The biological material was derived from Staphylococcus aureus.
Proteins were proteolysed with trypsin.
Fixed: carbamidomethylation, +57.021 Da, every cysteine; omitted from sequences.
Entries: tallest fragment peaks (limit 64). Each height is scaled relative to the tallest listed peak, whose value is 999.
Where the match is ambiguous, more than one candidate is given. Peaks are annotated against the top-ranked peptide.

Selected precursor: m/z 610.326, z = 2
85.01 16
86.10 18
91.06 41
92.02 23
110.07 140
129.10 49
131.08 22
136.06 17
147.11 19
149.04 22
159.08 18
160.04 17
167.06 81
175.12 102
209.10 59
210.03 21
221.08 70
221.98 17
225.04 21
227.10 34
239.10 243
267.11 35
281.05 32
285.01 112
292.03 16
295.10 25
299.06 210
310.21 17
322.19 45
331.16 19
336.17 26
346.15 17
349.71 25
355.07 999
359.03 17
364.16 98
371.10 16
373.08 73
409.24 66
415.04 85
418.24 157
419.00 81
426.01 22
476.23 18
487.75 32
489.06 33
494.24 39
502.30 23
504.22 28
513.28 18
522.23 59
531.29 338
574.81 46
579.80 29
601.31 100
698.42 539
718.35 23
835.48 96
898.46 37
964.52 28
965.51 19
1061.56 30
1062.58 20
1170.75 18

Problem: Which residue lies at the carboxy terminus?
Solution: R (arginine).

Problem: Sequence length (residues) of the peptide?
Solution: Its length is 11 residues.

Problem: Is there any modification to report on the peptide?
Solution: The answer is no.

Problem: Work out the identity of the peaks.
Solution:
- 175.12: y1+
- 502.30: y4+
- 698.42: y6+
- 349.71: y6++
- 835.48: y7+
- 418.24: y7++
- 964.52: y8+
- 531.29: y9++
- 574.81: y10++
- 159.08: b2+
- 522.23: b5+
- 718.35: b7+
- 409.24: y7-H2O++
- 504.22: b5-H2O+
- 131.08: a2+
- 494.24: a5+
- 310.21: internal-PVL
- 346.15: internal-PEH-H2O
- 364.16: internal-PEH
- 86.10: imm. L/I
- 110.07: imm. H

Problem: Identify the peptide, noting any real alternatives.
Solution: ASPEHPVLVDR
Match confidence: secure

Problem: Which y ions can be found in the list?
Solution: y1, y4, y6, y7, y8, y9 and y10.

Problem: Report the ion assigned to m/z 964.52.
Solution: m/z 964.52 is due to y8+, that is, the last 8 residues (EHPVLVDR), charge 1+.